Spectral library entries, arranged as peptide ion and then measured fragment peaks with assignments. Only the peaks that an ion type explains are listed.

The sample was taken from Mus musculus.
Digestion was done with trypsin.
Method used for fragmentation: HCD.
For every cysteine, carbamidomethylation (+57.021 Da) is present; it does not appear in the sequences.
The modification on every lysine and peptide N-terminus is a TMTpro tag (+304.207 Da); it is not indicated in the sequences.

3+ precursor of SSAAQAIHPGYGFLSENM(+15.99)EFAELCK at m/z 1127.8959
1. 110.07 / 53 "Imm-H"
2. 235.12 / 6 "int(HP)"
3. 305.21 / 8 "cleaved tag"
4. 392.25 / 8 "b1"
5. 451.32 / 24 "y1"
6. 479.28 / 5 "b2"
7. 522.23 / 8 "int(PGYGF)"
8. 535.80 / 20 "b8++"
9. 550.32 / 14 "b3"
10. 611.35 / 36 "y2"
11. 612.84 / 7 "b10++"
12. 621.35 / 18 "b4"
13. 635.32 / 6 "int(PGYGFL)"
14. 694.37 / 9 "b11++"
15. 722.88 / 10 "b12++"
16. 724.44 / 31 "y3"
17. 749.41 / 30 "b5"
18. 792.45 / 6 "a6"
19. 796.41 / 15 "b13++"
20. 820.45 / 83 "b6"
21. 852.95 / 12 "b14++"
22. 853.48 / 25 "y4"
23. 887.46 / 4 "b15-H2O++"
24. 896.47 / 4 "b15++"
25. 905.54 / 8 "a7"
26. 924.52 / 26 "y5"
27. 933.53 / 100 "b7"
28. 960.99 / 6 "b16++"
29. 1018.01 / 9 "b17++"
30. 1042.60 / 19 "a8"
31. 1070.59 / 57 "b8"
32. 1106.57 / 13 "prec-CH4SO+++"
33. 1106.90 / 33 "prec-CH4SO+++ isotope"
34. 1122.23 / 6 "prec-NH3+++"
35. 1124.55 / 19 "y17-CH4SO++"
36. 1148.04 / 4 "y17-NH3++"
37. 1156.55 / 14 "y17++"
38. 1200.63 / 11 "y7"
39. 1283.66 / 7 "y8-CH4SO"
40. 1397.71 / 6 "y9-CH4SO"
41. 1461.71 / 4 "y9"
42. 1613.78 / 10 "y11-CH4SO"
43. 1677.77 / 4 "y11"
44. 2248.10 / 4 "y17-CH4SO"
Match probability: 99%

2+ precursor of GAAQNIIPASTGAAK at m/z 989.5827
1. 305.21 / 4 "cleaved tag"
2. 362.24 / 6 "b1"
3. 405.28 / 2 "a2"
4. 433.27 / 11 "b2"
5. 451.32 / 17 "y1"
6. 476.31 / 2 "a3"
7. 504.31 / 10 "b3"
8. 522.36 / 11 "y2"
9. 593.40 / 4 "y3"
10. 604.37 / 2 "a4"
11. 632.37 / 12 "b4"
12. 650.41 / 9 "y4"
13. 718.42 / 4 "a5"
14. 746.41 / 29 "b5"
15. 751.46 / 7 "y5"
16. 831.50 / 9 "a6"
17. 838.49 / 10 "y6"
18. 859.50 / 58 "b6"
19. 909.53 / 4 "y7"
20. 944.58 / 4 "a7"
21. 955.55 / 3 "b7-NH3"
22. 972.58 / 78 "b7"
23. 980.58 / 5 "prec-H2O++"
24. 1006.58 / 100 "y8"
25. 1119.67 / 18 "y9"
26. 1140.67 / 4 "b9"
27. 1227.70 / 2 "b10"
28. 1232.75 / 3 "y10"
29. 1346.80 / 6 "y11"
30. 1456.81 / 3 "b13"
31. 1527.84 / 5 "b14"
32. 1545.89 / 2 "y13"
Match probability: 99%

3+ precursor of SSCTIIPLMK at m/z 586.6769
1. 183.15 / 28 "int(IP-CO)"
2. 211.14 / 18 "int(IP)"
3. 305.21 / 2 "cleaved tag"
4. 342.18 / 2 "int(PLM)"
5. 392.25 / 3 "b1"
6. 396.75 / 22 "y4++"
7. 451.32 / 28 "y1"
8. 453.29 / 3 "y5++"
9. 479.28 / 4 "b2"
10. 582.36 / 49 "y2"
11. 611.31 / 1 "a3"
12. 639.31 / 10 "b3"
13. 695.44 / 18 "y3"
14. 712.36 / 5 "a4"
15. 722.35 / 29 "b4-H2O"
16. 740.36 / 59 "b4"
17. 774.49 / 1 "y4-H2O"
18. 792.50 / 100 "y4"
19. 825.45 / 11 "a5"
20. 835.43 / 8 "b5-H2O"
21. 853.44 / 70 "b5"
22. 905.58 / 4 "y5"
23. 938.53 / 3 "a6"
24. 966.52 / 35 "b6"
Match probability: 99%

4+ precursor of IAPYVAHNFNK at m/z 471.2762
1. 120.08 / 18 "Imm-F"
2. 136.08 / 6 "Imm-Y"
3. 209.10 / 13 "int(AH)"
4. 233.13 / 16 "int(PY-CO)"
5. 252.11 / 5 "int(HN)"
6. 261.12 / 9 "int(PY)"
7. 305.21 / 27 "cleaved tag"
8. 308.17 / 6 "int(VAH)"
9. 360.19 / 5 "int(PYV)"
10. 390.30 / 17 "a1"
11. 418.30 / 72 "b1"
12. 451.32 / 53 "y1"
13. 465.26 / 6 "y9+++"
14. 466.77 / 7 "prec-H2O++++"
15. 482.27 / 19 "y5++"
16. 489.34 / 100 "b2"
17. 517.79 / 13 "y6++"
18. 558.81 / 7 "y7-NH3++"
19. 565.36 / 23 "y2"
20. 567.32 / 19 "y7++"
21. 640.34 / 7 "y8-NH3++"
22. 648.85 / 25 "y8++"
23. 697.38 / 13 "y9++"
24. 712.43 / 18 "y3"
25. 749.45 / 13 "b4"
26. 826.47 / 25 "y4"
Match probability: 99%

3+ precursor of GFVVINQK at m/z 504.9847
1. 185.16 / 3 "int(VI-CO)"
2. 213.16 / 1 "int(VI)"
3. 228.13 / 5 "int(IN)"
4. 243.11 / 4 "int(NQ)"
5. 281.68 / 4 "y2-NH3++"
6. 290.19 / 2 "y2++"
7. 305.21 / 6 "cleaved tag"
8. 338.70 / 1 "y3-NH3++"
9. 347.21 / 3 "y3++"
10. 356.19 / 1 "int(INQ)"
11. 362.24 / 3 "b1"
12. 451.32 / 38 "y1"
13. 481.31 / 3 "a2"
14. 509.30 / 26 "b2"
15. 561.37 / 2 "y2-H2O"
16. 562.35 / 9 "y2-NH3"
17. 579.38 / 17 "y2"
18. 608.37 / 85 "b3"
19. 676.40 / 18 "y3-NH3"
20. 679.45 / 6 "a4"
21. 693.42 / 36 "y3"
22. 707.44 / 100 "b4"
23. 789.48 / 11 "y4-NH3"
24. 792.53 / 1 "a5"
25. 806.51 / 6 "y4"
26. 820.53 / 13 "b5"
27. 934.57 / 3 "b6"
Match probability: 99%